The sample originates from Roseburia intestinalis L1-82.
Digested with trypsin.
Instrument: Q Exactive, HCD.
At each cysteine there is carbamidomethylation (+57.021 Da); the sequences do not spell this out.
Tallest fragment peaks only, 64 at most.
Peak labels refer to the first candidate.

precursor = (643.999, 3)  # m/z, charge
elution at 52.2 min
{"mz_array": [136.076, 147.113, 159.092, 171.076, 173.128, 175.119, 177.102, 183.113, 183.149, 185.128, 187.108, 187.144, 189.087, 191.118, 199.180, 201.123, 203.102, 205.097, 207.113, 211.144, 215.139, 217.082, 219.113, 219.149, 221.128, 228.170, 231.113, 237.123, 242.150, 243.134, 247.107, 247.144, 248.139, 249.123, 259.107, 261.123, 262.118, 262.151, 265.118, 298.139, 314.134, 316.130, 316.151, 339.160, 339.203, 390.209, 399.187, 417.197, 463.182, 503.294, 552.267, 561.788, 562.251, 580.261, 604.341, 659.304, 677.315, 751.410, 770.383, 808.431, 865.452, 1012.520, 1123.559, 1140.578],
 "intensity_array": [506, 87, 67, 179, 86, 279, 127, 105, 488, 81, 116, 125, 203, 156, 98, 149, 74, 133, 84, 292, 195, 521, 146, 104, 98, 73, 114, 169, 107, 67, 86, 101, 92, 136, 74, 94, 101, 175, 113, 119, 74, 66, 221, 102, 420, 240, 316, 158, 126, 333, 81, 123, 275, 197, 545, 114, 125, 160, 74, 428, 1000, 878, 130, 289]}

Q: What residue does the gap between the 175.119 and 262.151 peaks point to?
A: Difference 87.032, in line with serine (S) (residue mass 87.032).

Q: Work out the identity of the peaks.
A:
m/z 175.119: y1
m/z 262.151: y2
m/z 390.209: y3
m/z 503.294: y4
m/z 604.341: y5
m/z 751.410: y6
m/z 808.431: y7
m/z 865.452: y8
m/z 1012.520: y9
m/z 1140.578: y10
m/z 217.082: b2
m/z 316.151: b3
m/z 417.197: b4
m/z 580.261: b5
m/z 677.315: b6
m/z 1123.559: y10-NH3
m/z 561.788: y10-H2O^2
m/z 298.139: b3-H2O
m/z 399.187: b4-H2O
m/z 562.251: b5-H2O
m/z 659.304: b6-H2O
m/z 189.087: a2
m/z 552.267: a5
m/z 173.128: int(VT-CO)
m/z 177.102: int(FG-CO)
m/z 183.113: int(VT-H2O)
m/z 183.149: int(PI-CO)
m/z 187.144: int(TL-CO)
m/z 201.123: int(VT)
m/z 205.097: int(FG)
m/z 211.144: int(PI)
m/z 215.139: int(TL)
m/z 221.128: int(FT-CO)
m/z 231.113: int(FT-H2O)
m/z 237.123: int(TY-CO)
m/z 242.150: int(IQ)
m/z 247.107: int(TY-H2O)
m/z 249.123: int(FT)
m/z 261.123: int(YP)
m/z 262.118: int(FGG)
m/z 265.118: int(TY)
m/z 339.203: int(PIQ)
m/z 136.076: Y immonium

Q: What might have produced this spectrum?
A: TDVTYPIQFGGFTLQSR (prob. 0.99)

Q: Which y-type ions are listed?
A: y1, y2, y3, y4, y5, y6, y7, y8, y9 and y10.

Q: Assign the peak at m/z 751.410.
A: The ion observed at m/z 751.410 is y6. It represents the last 6 residues (FTLQSR), charge 1+.